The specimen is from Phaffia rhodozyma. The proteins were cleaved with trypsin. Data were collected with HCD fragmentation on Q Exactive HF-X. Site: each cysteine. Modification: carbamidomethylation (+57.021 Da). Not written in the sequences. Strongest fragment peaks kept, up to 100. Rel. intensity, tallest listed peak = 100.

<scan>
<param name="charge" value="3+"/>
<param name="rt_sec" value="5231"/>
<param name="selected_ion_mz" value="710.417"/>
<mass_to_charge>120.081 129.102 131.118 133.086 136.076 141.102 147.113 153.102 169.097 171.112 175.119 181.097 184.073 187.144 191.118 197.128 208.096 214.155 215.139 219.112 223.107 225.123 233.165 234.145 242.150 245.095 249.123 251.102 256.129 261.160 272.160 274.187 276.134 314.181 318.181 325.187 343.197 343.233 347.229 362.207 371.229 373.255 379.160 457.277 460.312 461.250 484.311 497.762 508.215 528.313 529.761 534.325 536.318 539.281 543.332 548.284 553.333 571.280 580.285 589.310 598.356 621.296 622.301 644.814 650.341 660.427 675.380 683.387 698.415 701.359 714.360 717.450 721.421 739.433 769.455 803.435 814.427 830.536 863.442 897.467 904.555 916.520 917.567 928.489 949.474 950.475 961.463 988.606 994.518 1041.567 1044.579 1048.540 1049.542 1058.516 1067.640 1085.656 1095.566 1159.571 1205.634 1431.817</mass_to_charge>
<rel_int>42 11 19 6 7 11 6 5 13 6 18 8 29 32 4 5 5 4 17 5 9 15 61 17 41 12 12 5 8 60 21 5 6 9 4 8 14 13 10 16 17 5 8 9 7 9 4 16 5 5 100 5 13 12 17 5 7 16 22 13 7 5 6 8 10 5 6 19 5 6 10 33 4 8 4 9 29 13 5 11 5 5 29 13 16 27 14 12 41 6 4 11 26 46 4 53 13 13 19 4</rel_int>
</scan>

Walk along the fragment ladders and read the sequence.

The precursor m/z of 710.417 at charge 3+ translates to a neutral mass of 2128.229 Da.

The y-ion series, read from the C-terminus, with a start of 19.018 (water plus a proton):
y1 147.113: +128.095 = K
y2 234.145: +87.032 = S
y3 347.229: +113.084 = L/I
y4 460.312: +113.083 = L/I
y6 660.427: +200.115 = possibly L/I + S, or T + V (order not shown)
y7 717.450: +57.023 = G
y8 830.536: +113.086 = L/I
y9 917.567: +87.031 = S
y10 988.606: +71.039 = A
y11 1085.656: +97.050 = P
y? 1431.817: +346.161 = an unassigned stretch
What is left from the last y ion to MH+: 697.42 = an unassigned stretch

b series from the N-terminal end, starting value H+ (1.007):
b2 242.150: +241.143 = possibly L/I + Q (order not shown)
b3 343.197: +101.047 = T
b? 698.415: +355.218 = an unassigned stretch
b? 769.455: +71.040 = A
b? 916.520: +147.065 = F
b? 1044.579: +128.059 = Q

Reading, N- to C-terminus: <gap 241.143>T<gap 355.218>AFQPASLG<gap 200.115>LLSK (unresolved stretches are given as masses). Each L may be isoleucine.

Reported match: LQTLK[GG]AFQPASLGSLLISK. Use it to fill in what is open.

241.143: LQ, 241.143 by calculation
355.218: LK[GG], 355.222 by calculation
200.115: SL, 200.116 by calculation
The whole peptide comes to 2128.226 Da, against 2128.229 measured.

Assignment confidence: confident
Ion assignments:
- 120.08: Imm-F
- 129.10: y1-H2O+
- 147.11: y1+
- 214.16: a2+
- 225.12: b2-NH3+
- 234.15: y2+
- 242.15: b2+
- 256.13: int. PAS
- 272.16: int. ASL
- 325.19: b3-H2O+
- 343.20: b3+
- 347.23: y3+
- 371.23: int. LGSL
- 457.28: int. TLK[GG]
- 460.31: y4+
- 461.25: int. K[GG]AF
- 528.31: int. TLK[GG]A
- 534.33: y11-H2O++
- 543.33: y11++
- 589.31: int. K[GG]AFQ
- 598.36: y12-H2O++
- 660.43: y6+
- 698.42: b5+
- 717.45: y7+
- 769.46: b6+
- 830.54: y8+
- 916.52: b7+
- 917.57: y9+
- 988.61: y10+
- 1044.58: b8+
- 1067.64: y11-H2O+
- 1085.66: y11+
- 1431.82: y14+